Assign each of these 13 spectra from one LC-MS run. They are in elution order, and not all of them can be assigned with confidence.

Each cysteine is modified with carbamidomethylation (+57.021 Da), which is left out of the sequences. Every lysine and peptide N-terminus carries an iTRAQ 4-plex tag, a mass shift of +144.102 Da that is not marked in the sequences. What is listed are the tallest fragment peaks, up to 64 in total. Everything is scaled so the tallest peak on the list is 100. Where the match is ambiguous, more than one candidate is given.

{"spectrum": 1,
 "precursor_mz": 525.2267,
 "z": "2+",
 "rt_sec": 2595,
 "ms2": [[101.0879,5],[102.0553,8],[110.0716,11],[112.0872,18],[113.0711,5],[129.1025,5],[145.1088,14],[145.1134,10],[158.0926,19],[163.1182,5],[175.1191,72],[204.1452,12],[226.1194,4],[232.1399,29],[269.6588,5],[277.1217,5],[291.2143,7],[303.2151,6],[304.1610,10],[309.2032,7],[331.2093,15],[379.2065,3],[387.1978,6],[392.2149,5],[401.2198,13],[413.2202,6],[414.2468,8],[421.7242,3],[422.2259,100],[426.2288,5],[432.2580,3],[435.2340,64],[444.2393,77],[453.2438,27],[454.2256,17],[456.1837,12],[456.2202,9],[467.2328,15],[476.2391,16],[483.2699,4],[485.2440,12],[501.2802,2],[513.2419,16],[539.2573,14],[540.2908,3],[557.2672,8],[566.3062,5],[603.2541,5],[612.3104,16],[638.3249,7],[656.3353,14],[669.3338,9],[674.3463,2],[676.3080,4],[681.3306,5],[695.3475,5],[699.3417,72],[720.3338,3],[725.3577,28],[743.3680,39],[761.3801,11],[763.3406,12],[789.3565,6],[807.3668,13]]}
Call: SVTS[Phospho]M[Oxidation]ER
Chance of being right: 0.85
Close rivals: SVT[Phospho]SM[Oxidation]ER (confidence 0.15)
Peaks accounted for (top candidate): E immonium 102.06, R-NH3 immonium 112.09, tag ion 145.11, y1-NH3+ 158.09, y1+ 175.12, a1+ 204.15, b1+ 232.14, a2+ 303.22, y2+ 304.16, b2+ 331.21, y3-CH4SO+ 387.20, b3-H2O+ 414.25, b3+ 432.26, prec-H3PO4++ 476.24, b4-H3PO4+ 501.28, y6-H3PO4+ 720.33

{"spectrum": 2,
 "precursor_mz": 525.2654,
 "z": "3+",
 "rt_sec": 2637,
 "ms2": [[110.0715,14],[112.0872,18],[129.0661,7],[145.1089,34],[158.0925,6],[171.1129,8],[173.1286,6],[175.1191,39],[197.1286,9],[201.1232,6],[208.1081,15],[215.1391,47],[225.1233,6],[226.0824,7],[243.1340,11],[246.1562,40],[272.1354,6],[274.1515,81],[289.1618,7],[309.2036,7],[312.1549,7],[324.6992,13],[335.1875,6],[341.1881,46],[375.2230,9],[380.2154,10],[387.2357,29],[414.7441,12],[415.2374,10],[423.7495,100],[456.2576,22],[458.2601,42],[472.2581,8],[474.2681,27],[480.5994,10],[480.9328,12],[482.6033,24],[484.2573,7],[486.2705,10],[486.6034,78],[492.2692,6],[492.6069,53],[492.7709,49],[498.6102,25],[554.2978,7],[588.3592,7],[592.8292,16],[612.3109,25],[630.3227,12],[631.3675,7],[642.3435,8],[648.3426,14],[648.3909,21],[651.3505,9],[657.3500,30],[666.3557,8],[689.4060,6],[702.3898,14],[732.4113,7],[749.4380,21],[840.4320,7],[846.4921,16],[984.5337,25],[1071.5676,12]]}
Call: EISSS[Phospho]PTSKNR
Chance of being right: 0.95
Close rivals: -
Peaks accounted for: R-NH3 immonium 112.09, tag ion 145.11, y1-NH3+ 158.09, int. IS-CO 173.13, y1+ 175.12, int. IS 201.12, a1+ 246.16, y2-NH3+ 272.14, b1+ 274.15, y2+ 289.16, y4++ 324.70, y5++ 375.22, b2+ 387.24, y6-H2O++ 414.74, y6-NH3++ 415.24, y6++ 423.75, b3-H2O+ 456.26, y7-H3PO4++ 458.26, b3+ 474.27, prec-H3PO4+++ 492.61, b5-H3PO4+ 630.32, y4-NH3+ 631.37, y4+ 648.39, b10-H3PO4++ 651.35, y5-NH3+ 732.41, y5+ 749.44, y6+ 846.49

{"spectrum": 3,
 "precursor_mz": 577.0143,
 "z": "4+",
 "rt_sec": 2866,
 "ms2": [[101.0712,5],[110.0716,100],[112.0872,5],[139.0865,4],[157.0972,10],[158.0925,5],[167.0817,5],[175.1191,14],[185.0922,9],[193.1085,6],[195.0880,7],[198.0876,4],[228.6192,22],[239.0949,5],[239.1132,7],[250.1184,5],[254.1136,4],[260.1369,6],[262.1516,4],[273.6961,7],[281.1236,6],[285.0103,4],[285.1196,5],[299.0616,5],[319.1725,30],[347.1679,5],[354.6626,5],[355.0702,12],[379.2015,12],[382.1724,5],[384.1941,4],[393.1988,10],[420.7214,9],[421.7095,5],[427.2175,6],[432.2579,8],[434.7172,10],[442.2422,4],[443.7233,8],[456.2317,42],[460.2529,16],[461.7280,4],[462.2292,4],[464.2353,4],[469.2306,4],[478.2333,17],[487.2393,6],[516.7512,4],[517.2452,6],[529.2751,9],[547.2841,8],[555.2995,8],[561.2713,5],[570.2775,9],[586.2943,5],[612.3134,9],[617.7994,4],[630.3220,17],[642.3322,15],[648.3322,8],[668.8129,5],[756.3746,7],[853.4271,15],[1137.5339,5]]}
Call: DSLSTHTSPSQS[Phospho]PNSVHGSR
Chance of being right: 0.80
Close rivals: DSLSTHTSPS[Phospho]QSPNSVHGSR (confidence 0.10); DSLSTHTS[Phospho]PSQSPNSVHGSR (confidence 0.05)
Peaks accounted for (top candidate): Q immonium 101.07, H immonium 110.07, R-NH3 immonium 112.09, int. SP-CO 157.10, y1-NH3+ 158.09, int. SP-H2O 167.08, y1+ 175.12, int. SP 185.09, int. HG 195.09, y4++ 228.62, int. TH 239.11, b1+ 260.14, y2+ 262.15, y3+ 319.17, b2+ 347.17, b6-H2O++ 384.19, b6++ 393.20, y8++ 427.22, a3+ 432.26, b7-H2O++ 434.72, b3-H2O+ 442.24, b7++ 443.72, y4+ 456.23, b3+ 460.25, y9-H3PO4++ 461.73, y9-H3PO4++ 13C 462.23, b8-H2O++ 478.23, b8++ 487.24, b4-H2O+ 529.28, b4+ 547.28, y5+ 555.30, b10-H2O++ 570.28, y12-H3PO4++ 617.80, b5-H2O+ 630.32, y6+ 642.33, b5+ 648.33, y7+ 756.37, y8+ 853.43, y11-H3PO4+ 1137.53

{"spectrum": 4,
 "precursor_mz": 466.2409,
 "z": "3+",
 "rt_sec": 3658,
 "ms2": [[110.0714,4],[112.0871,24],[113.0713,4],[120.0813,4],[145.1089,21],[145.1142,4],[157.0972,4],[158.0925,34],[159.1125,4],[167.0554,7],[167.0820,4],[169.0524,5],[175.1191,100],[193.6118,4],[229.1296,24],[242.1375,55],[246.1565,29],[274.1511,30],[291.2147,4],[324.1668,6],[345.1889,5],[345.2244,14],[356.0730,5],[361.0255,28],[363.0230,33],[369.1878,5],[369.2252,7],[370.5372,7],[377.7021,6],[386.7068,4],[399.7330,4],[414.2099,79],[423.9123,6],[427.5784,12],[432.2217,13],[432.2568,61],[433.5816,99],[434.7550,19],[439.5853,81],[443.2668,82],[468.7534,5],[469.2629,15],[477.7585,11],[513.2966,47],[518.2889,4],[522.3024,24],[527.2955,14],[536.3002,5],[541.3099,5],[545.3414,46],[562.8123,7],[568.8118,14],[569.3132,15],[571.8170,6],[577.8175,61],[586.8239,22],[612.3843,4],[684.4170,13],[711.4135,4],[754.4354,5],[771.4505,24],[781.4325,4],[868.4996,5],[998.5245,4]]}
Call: EAS[Phospho]PSRLSVAR
Chance of being right: 0.99
Close rivals: -
Peaks accounted for: R-NH3 immonium 112.09, tag ion 145.11, y1-NH3+ 158.09, y1+ 175.12, y2-NH3+ 229.13, y2+ 246.16, b1+ 274.15, b2+ 345.19, y3+ 345.22, b6-H3PO4++ 377.70, b3-H3PO4+ 414.21, y4+ 432.26, prec-H3PO4+++ 433.58, y8-NH3++ 434.76, y8++ 443.27, b8-H3PO4++ 477.76, y10-H3PO4++ 513.30, b9-H3PO4++ 527.30, int. PSRLS 541.31, y5+ 545.34, b10-H3PO4++ 562.81, y6-NH3+ 684.42, y7-NH3+ 771.45, y8-NH3+ 868.50

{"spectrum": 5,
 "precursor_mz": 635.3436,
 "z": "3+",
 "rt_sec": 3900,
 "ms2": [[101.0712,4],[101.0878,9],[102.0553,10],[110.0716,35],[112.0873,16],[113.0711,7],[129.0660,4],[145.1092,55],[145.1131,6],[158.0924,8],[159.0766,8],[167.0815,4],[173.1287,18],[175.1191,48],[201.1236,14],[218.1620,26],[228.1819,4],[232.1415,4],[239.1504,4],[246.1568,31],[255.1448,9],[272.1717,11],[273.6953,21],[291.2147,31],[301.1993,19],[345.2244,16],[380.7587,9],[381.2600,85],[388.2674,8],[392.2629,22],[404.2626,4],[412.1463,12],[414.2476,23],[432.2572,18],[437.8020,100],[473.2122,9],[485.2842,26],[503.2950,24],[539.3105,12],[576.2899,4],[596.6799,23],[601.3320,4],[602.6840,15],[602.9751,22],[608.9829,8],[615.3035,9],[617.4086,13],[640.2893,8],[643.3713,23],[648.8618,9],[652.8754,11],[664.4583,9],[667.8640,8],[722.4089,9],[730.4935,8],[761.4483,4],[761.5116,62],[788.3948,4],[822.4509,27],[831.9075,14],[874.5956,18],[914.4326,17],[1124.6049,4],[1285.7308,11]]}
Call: TVSASS[Phospho]TGDLPKTK
Chance of being right: 0.50
Close rivals: TVSAS[Phospho]STGDLPKTK (confidence 0.35); TVSASST[Phospho]GDLPKTK (confidence 0.15)
Peaks accounted for (top candidate): tag ion 145.11, int. SA 159.08, a1+ 218.16, b1+ 246.16, y1+ 291.21, b2+ 345.22, y4++ 381.26, y2+ 392.26, a3+ 404.26, b3-H2O+ 414.25, b3+ 432.26, y5++ 437.80, b4-H2O+ 485.28, b4+ 503.30, prec-H3PO4+++ 602.68, y3+ 664.46, y4+ 761.51, y5+ 874.60

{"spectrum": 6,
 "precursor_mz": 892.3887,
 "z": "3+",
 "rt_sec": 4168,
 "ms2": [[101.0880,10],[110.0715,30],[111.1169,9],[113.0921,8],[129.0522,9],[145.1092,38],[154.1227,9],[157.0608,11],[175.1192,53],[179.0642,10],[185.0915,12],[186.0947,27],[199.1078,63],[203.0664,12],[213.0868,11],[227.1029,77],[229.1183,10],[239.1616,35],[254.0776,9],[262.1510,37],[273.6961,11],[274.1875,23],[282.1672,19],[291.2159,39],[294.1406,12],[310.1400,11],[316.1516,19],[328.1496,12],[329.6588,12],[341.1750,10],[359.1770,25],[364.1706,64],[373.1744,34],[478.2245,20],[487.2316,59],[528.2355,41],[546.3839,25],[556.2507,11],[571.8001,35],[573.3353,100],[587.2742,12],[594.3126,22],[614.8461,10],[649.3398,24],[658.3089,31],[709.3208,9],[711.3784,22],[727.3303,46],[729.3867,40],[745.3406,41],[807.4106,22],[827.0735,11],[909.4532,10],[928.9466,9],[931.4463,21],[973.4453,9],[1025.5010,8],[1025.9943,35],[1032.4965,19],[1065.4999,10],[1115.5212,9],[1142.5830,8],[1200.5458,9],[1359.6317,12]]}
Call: HTGM[Oxidation]ASIDSSAPETTSDSS[Phospho]PTLSR
Chance of being right: 0.85
Close rivals: HTGM[Oxidation]ASIDSSAPETTSDS[Phospho]SPTLSR (confidence 0.10)
Peaks accounted for (top candidate): H immonium 110.07, tag ion 145.11, y1+ 175.12, int. PT 199.11, int. DS 203.07, int. PE 227.10, int. ID 229.12, y2+ 262.15, b1+ 282.17, b4++ 294.14, int. PET-H2O 310.14, int. SID 316.15, int. PET 328.15, b5++ 329.66, b6-H2O++ 364.17, b6++ 373.17, b8-H2O++ 478.22, b8++ 487.23, y5+ 573.34, b4+ 587.27, b5-CH4SO+ 594.31, b5+ 658.31, b6-H2O+ 727.33, y7-H3PO4+ 729.39, b6+ 745.34, b8-CH4SO+ 909.45, y9-H3PO4+ 931.45, b8+ 973.45, y10-H3PO4+ 1032.50, b11-H2O+ 1200.55, y13-H3PO4+ 1359.63

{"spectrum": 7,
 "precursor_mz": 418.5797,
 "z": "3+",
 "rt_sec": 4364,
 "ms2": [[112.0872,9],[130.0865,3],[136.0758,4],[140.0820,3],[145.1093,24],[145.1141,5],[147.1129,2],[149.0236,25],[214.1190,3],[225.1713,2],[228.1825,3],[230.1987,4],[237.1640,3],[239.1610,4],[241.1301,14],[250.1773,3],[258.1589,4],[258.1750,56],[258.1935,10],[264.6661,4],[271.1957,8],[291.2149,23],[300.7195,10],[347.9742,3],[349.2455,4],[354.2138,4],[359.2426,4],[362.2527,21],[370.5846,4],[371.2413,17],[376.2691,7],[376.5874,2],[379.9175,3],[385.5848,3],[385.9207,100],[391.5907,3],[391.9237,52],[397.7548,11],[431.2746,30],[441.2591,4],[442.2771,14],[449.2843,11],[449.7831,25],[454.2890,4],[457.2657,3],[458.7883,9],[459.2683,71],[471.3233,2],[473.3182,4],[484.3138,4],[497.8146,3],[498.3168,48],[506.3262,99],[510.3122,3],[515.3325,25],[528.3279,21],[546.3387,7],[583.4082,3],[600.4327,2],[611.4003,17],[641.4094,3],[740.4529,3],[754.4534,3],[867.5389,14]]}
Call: LTRIPS[Phospho]AK
Chance of being right: 0.99
Close rivals: -
Peaks accounted for: R-NH3 immonium 112.09, tag ion 145.11, a1+ 230.20, b3++ 258.18, b1+ 258.19, y4-H3PO4++ 264.67, y1+ 291.21, b2+ 359.24, y2+ 362.25, int. TRI 371.24, prec-H3PO4+++ 385.92, b6-H3PO4++ 397.75, y3-H3PO4+ 431.27, y7-H3PO4++ 449.78, b3-NH3+ 498.32, y4-H3PO4+ 528.33, b4-NH3+ 611.40, y5-H3PO4+ 641.41

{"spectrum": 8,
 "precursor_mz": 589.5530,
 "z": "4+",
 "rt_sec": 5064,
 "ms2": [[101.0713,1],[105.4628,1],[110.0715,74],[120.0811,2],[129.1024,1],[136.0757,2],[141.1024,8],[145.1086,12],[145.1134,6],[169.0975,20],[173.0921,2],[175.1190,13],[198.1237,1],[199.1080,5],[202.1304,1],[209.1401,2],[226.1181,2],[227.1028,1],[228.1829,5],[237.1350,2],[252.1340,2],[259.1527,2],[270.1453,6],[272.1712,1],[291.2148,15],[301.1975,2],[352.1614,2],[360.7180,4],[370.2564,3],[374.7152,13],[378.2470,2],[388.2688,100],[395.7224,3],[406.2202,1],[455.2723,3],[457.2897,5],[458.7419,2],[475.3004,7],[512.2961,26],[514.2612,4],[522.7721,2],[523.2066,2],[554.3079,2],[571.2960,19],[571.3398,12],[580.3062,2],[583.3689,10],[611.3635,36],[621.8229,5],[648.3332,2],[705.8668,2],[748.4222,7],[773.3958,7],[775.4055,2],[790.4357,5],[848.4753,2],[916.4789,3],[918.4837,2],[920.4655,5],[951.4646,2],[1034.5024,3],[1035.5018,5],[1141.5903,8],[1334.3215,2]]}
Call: GPGVGVHVPATPQGS[Phospho]PMKDR
Chance of being right: 0.99
Close rivals: -
Peaks accounted for: Q immonium 101.07, H immonium 110.07, int. PA-CO 141.10, tag ion 145.11, int. PA 169.10, int. AT 173.09, y1+ 175.12, int. PQ-CO 198.12, int. TP 199.11, b1+ 202.13, int. VH-CO 209.14, int. PQ 226.12, int. VH 237.14, int. PAT-H2O 252.13, int. PAT 270.15, b7++ 374.72, y5++ 395.72, b4+ 455.27, y7-H3PO4++ 458.74, b5+ 512.30, y8-H3PO4++ 522.77, y9-H3PO4++ 571.30, a6+ 583.37, b6+ 611.36, y10-H3PO4++ 621.82, y12-H3PO4++ 705.87, b7+ 748.42, y5+ 790.44, y7-H3PO4+ 916.48, y9-H3PO4+ 1141.59

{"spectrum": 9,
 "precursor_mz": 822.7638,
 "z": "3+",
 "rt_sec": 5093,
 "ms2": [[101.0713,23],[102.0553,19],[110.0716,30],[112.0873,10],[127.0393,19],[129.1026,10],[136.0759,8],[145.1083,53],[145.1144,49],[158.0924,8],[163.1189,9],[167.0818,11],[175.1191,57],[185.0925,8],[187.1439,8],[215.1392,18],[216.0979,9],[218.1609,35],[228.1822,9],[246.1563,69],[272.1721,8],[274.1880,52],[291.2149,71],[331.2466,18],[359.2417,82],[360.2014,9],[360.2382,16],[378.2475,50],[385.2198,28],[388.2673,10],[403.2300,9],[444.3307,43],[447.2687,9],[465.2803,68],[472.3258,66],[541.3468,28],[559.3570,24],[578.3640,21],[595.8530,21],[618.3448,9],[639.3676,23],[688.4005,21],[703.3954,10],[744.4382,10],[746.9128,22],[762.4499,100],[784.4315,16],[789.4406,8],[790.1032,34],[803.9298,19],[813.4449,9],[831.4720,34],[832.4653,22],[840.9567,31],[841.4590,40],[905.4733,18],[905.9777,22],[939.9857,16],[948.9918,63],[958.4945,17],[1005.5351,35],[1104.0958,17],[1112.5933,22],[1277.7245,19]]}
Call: TLLSETSSQSSKS[Phospho]PSLSSK
Chance of being right: 0.98
Close rivals: -
Peaks accounted for: Q immonium 101.07, E immonium 102.06, tag ion 145.11, int. PS-H2O 167.08, int. PS 185.09, int. SQ 216.10, a1+ 218.16, b1+ 246.16, y1-NH3+ 274.19, y1+ 291.21, a2+ 331.25, b2+ 359.24, y2-H2O+ 360.24, y2+ 378.25, a3+ 444.33, y3-H2O+ 447.27, y3+ 465.28, b3+ 472.33, b4-H2O+ 541.35, b4+ 559.36, y4+ 578.36, y9-H3PO4++ 595.85, y10-H3PO4++ 639.37, b5+ 688.40, y11-H3PO4++ 703.40, y6-H2O+ 744.44, y12-H3PO4++ 746.91, y6+ 762.45, prec-H3PO4+++ 790.10, b13-H3PO4++ 803.93, y7-H3PO4+ 831.47, y14-H3PO4++ 840.96, y14-H3PO4++ 13C 841.46, y15-H3PO4++ 905.47, y15-H3PO4++ 13C 905.98, y16-H3PO4++ 948.99, y17-H3PO4++ 1005.54, y10-H3PO4+ 1277.72

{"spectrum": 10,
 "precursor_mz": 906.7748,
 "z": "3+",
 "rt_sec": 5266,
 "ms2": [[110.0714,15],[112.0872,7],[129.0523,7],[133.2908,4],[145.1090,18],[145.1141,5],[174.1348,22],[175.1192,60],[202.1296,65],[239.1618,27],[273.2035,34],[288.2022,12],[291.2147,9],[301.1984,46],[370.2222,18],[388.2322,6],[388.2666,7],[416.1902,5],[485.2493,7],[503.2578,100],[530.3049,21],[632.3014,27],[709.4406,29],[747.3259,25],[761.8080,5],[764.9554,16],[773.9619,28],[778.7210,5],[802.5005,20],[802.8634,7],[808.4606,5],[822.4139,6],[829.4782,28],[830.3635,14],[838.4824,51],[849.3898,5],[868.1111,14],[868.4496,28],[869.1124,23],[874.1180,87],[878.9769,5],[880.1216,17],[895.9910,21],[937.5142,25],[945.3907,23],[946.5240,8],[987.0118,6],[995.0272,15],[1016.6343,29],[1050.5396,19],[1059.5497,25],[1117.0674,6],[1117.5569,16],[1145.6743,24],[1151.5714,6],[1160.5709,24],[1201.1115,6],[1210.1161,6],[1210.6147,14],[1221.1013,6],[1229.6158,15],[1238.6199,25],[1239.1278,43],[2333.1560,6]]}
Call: GVSDEDT[Phospho]DEEKETLKNQLR
Chance of being right: 0.99
Close rivals: -
Peaks accounted for: R-NH3 immonium 112.09, tag ion 145.11, a1+ 174.13, y1+ 175.12, b1+ 202.13, a2+ 273.20, y2+ 288.20, b2+ 301.20, b3-H2O+ 370.22, b3+ 388.23, b4-H2O+ 485.25, b4+ 503.26, y4+ 530.30, b5+ 632.30, y9++ 709.44, b6+ 747.33, y10-H2O++ 764.96, y10++ 773.96, y5+ 802.50, b12-H3PO4++ 802.86, y11-H2O++ 829.48, b7-H3PO4+ 830.36, y11++ 838.48, prec-H3PO4+++ 874.12, y12++ 895.99, y13-H3PO4++ 937.51, b8-H3PO4+ 945.39, y14-H3PO4++ 995.03, y7+ 1016.63, y15-H3PO4++ 1059.55, y16-H3PO4++ 1117.07, y8+ 1145.67, y17-H3PO4++ 1160.57, y18-H3PO4++ 1210.12, y18-H3PO4++ 13C 1210.61, b17-H3PO4+ 2333.16

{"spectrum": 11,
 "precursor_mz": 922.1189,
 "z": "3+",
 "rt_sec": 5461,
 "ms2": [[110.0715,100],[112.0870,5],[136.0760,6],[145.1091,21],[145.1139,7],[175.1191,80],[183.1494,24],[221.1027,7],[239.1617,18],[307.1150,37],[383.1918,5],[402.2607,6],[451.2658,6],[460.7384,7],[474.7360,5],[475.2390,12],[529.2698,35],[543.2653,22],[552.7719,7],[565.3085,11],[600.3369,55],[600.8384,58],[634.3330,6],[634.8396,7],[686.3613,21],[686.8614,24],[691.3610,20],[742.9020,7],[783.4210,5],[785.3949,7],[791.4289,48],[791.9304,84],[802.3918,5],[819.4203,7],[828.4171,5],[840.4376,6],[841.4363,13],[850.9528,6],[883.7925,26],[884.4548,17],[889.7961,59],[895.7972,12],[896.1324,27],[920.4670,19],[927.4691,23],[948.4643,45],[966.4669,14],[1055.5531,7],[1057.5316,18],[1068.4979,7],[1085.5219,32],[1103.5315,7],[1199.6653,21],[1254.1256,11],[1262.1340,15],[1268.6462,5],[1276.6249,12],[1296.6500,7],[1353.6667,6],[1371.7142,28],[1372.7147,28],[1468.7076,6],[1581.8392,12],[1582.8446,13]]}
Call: TRYGS[Phospho]QEHPIGDKSFQNYIR
Chance of being right: 0.75
Close rivals: T[Phospho]RYGSQEHPIGDKSFQNYIR (confidence 0.25)
Peaks accounted for (top candidate): H immonium 110.07, R-NH3 immonium 112.09, Y immonium 136.08, tag ion 145.11, y1+ 175.12, int. PIGD 383.19, b2+ 402.26, y3+ 451.27, b7-H3PO4++ 474.74, b8-H3PO4++ 543.27, y4+ 565.31, y8++ 600.34, y8++ 13C 600.84, y10++ 686.36, y10++ 13C 686.86, b5-H3PO4+ 691.36, y11++ 742.90, y12++ 791.43, y12++ 13C 791.93, b6-H3PO4+ 819.42, y6+ 840.44, y13-H2O++ 850.95, y7+ 927.47, b7-H3PO4+ 948.46, b8-H3PO4+ 1085.52, y8+ 1199.67, y10+ 1371.71, y10+ 13C 1372.71, y12+ 1581.84, y12+ 13C 1582.84

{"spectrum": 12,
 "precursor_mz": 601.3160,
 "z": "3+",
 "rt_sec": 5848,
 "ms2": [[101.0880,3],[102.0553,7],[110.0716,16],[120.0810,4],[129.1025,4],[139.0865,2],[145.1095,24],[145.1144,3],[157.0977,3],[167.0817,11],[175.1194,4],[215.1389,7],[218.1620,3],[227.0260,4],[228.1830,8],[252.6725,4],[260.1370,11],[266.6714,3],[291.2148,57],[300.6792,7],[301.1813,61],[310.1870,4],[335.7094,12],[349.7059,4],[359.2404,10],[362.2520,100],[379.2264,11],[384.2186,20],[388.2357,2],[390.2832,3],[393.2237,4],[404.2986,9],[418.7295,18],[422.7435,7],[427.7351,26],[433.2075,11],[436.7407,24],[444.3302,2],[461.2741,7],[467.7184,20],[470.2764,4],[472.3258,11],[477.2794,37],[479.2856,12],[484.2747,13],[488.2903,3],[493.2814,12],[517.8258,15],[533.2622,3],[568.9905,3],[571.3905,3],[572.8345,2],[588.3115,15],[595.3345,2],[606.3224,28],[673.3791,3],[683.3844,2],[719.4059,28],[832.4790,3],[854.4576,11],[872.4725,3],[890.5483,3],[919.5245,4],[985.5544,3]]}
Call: DKS[Phospho]PSSLLEDAK
Chance of being right: 0.95
Close rivals: -
Peaks accounted for: E immonium 102.06, tag ion 145.11, b1+ 260.14, b2++ 266.67, y1+ 291.21, b3-H3PO4++ 301.18, b4-H3PO4++ 349.71, y2+ 362.25, b5-H3PO4++ 393.22, b5-H2O++ 433.21, b6-H3PO4++ 436.74, y3+ 477.28, b7-H3PO4++ 493.28, b7-H2O++ 533.26, y4-H2O+ 588.31, y4+ 606.32, y5+ 719.41, b6-H3PO4+ 872.47, y7+ 919.52, b7-H3PO4+ 985.55

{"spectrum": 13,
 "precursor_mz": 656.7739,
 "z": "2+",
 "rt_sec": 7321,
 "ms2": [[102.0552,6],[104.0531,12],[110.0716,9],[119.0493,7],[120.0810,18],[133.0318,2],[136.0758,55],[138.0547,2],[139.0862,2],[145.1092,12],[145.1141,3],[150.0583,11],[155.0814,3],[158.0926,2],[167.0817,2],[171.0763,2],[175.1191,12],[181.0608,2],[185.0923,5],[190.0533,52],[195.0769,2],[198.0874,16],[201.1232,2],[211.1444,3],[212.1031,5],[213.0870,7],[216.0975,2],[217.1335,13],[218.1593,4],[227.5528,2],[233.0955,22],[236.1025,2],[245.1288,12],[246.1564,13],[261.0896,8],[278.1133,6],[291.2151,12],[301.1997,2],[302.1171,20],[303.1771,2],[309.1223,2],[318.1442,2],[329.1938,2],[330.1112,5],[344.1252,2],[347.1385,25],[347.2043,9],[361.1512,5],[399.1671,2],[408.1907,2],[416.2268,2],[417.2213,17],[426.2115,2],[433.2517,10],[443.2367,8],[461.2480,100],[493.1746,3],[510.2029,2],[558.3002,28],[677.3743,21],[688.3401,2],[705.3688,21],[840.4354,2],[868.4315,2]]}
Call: TTNPFYNT[Phospho]M
Chance of being right: 0.99
Close rivals: -
Peaks accounted for: M immonium 104.05, F immonium 120.08, Y immonium 136.08, tag ion 145.11, y1+ 150.06, int. TN-H2O 198.09, int. NP 212.10, int. TN 216.10, int. PF-CO 217.13, a1+ 218.16, y2-H3PO4+ 233.10, int. PF 245.13, b1+ 246.16, int. YN 278.11, b2-H2O+ 329.19, y3-H3PO4+ 347.14, b2+ 347.20, int. PFY 408.19, a3+ 433.25, b3-H2O+ 443.24, b3+ 461.25, y4-H3PO4+ 510.20, b4+ 558.30, a5+ 677.37, b5-NH3+ 688.34, b5+ 705.37, a6+ 840.44, b6+ 868.43

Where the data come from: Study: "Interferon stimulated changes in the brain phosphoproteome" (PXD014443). Source species: Mus musculus. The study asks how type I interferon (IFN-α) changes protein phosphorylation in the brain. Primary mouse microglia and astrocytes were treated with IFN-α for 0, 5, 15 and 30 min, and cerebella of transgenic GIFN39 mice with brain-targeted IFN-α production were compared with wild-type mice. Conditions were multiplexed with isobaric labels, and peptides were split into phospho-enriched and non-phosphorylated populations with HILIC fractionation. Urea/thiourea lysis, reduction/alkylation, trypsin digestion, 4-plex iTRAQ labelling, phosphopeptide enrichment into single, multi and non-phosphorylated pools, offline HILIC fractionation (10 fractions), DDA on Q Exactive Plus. Sample conditions: material: primary astrocytes; extract: singly phosphorylated peptides; fraction: 2. Proteolytic enzyme: trypsin.